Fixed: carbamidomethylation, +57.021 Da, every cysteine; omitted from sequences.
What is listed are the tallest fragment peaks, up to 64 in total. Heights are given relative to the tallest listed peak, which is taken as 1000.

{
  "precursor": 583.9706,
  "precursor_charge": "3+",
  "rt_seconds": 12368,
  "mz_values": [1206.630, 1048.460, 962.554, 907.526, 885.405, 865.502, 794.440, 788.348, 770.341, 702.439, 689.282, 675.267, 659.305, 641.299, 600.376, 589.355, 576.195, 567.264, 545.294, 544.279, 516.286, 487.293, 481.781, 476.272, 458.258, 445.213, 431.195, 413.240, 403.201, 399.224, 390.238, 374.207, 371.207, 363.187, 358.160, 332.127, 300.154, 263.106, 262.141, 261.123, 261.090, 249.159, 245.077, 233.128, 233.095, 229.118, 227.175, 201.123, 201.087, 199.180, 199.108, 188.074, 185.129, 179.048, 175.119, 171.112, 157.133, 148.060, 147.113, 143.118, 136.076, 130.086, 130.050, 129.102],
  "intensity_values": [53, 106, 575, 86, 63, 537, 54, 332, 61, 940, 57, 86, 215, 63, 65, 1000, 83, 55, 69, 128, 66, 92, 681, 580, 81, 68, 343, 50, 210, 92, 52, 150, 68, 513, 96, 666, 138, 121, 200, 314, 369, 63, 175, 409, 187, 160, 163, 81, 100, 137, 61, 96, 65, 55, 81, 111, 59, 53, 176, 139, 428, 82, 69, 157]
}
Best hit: MEAVLDEPYILLTDK (99%)
Modifications: none | Calculated mass: 1748.8906 Da | Matched intensity: 89% | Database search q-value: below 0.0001 | Precursor neutral mass: 1748.890 Da
Fragment annotation: 589.355 is y5; 702.439 is y6; 481.781 is y8^2; 332.127 is b3; 476.272 is y4; 962.554 is y8; 865.502 is y7; 363.187 is y3; 136.076 is imm. Y; 233.128 is internal-PY-CO; 261.090 is b2; 431.195 is b4; 788.348 is b7; 261.123 is internal-PY; 659.305 is b6; 403.201 is a4; 262.141 is y2; 233.095 is a2; 147.113 is y1; 245.077 is internal-DE; 227.175 is internal-IL; 229.118 is internal-LD; 129.102 is y1-H2O; 374.207 is internal-PYI; 143.118 is internal-AV-CO; 300.154 is internal-EAV; 199.180 is internal-IL-CO; 544.279 is b5; 171.112 is internal-AV; 1048.460 is b9; 201.087 is internal-EA; 358.160 is internal-LDE; 399.224 is internal-AVLD; 487.293 is internal-PYIL; 130.086 is y1-NH3; 201.123 is internal-LD-CO; 458.258 is y4-H2O; 516.286 is a5; 600.376 is internal-PYILL; 641.299 is b6-H2O; 885.405 is b8; 770.341 is b7-H2O; 1206.630 is y10; 390.238 is internal-YIL; 413.240 is internal-EAVL

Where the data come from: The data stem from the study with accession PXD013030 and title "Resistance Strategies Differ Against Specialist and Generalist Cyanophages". Sample conditions: organism: Synechococcus; treatment: cyanophage infection. Peptides were generated by digestion with trypsin. Acquisition details: instrument Q Exactive, fragmentation HCD.